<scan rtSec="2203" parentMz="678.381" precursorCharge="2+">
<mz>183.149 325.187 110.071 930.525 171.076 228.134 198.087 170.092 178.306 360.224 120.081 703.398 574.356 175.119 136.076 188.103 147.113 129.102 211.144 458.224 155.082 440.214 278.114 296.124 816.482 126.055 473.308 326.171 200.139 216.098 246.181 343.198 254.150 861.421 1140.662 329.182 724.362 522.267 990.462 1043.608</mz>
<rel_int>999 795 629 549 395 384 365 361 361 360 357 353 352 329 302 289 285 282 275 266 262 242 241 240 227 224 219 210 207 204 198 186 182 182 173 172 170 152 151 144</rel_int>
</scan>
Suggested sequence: QSPINIETLNVK
Certainty: 99%
Runners-up: n/a
Formula: C59H102N16O20 | Theoretical neutral mass: 1354.7456 Da | From protein: Carbonic anhydrase (O3P69_014274, A0AAW0TB33) | Taxon: Scylla paramamosain | Stretches of unproven order: Q1-S2
Fragment assignments: 129.102 y1-H2O, 147.113 y1, 188.103 a2, 198.087 b2-H2O, 216.098 b2, 246.181 y2, 296.124 b3-NH3, 325.187 PIN internal, 329.182 TLN internal, 343.198 y3-NH3, 360.224 y3, 458.224 NIET internal, 473.308 y4, 522.267 b5-H2O, 574.356 y5, 703.398 y6, 816.482 y7, 930.525 y8, 1043.608 y9, 1140.662 y10

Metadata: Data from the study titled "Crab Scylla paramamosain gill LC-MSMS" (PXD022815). Source organism: Scylla paramamosain. enzyme=trypsin. These are HCD spectra acquired on Orbitrap Fusion Lumos.